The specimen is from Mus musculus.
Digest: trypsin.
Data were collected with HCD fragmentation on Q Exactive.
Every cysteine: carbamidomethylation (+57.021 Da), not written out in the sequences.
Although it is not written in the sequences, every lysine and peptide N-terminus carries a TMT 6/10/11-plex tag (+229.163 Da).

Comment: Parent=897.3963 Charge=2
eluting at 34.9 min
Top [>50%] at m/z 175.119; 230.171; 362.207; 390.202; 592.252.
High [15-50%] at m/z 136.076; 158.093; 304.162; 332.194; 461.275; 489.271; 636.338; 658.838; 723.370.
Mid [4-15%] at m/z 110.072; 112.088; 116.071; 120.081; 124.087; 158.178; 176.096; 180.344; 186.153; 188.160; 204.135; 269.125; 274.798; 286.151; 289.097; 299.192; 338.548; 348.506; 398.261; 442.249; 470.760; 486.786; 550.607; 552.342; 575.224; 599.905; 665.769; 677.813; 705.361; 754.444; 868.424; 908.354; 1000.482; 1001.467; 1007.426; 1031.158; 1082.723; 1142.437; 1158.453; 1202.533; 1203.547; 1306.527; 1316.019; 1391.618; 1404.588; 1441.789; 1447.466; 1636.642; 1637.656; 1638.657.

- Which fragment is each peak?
  112.088 = immonium R-17, 120.081 = immonium F, 136.076 = immonium Y, 158.093 = y1-17, 175.119 = y1, 230.171 = cleaved tag, 286.151 = y2-18, 289.097 = int(CQ), 304.162 = y2, 362.207 = a1, 390.202 = b1, 461.275 = a2, 489.271 = b2, 575.224 = y4-17, 592.252 = y4, 636.338 = b3, 705.361 = b4-18, 723.370 = b4, 868.424 = b5-18, 908.354 = y7, 1000.482 = b6, 1158.453 = y9, 1202.533 = b8, 1404.588 = y11

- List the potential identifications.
  CVFSYNSDCQER, 99%

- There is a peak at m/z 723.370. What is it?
  Ion: b4. m/z: 723.370. Corresponds to the first 4 residues (CVFS), charge 1+.

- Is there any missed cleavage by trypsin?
  Zero.

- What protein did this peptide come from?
  Cytochrome P450, family 4, subfamily f, polypeptide 39 (Cyp4f39, Q8BGU0), residues 215 to 226.

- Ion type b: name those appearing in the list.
  b1, b2, b3, b4, b6 and b8.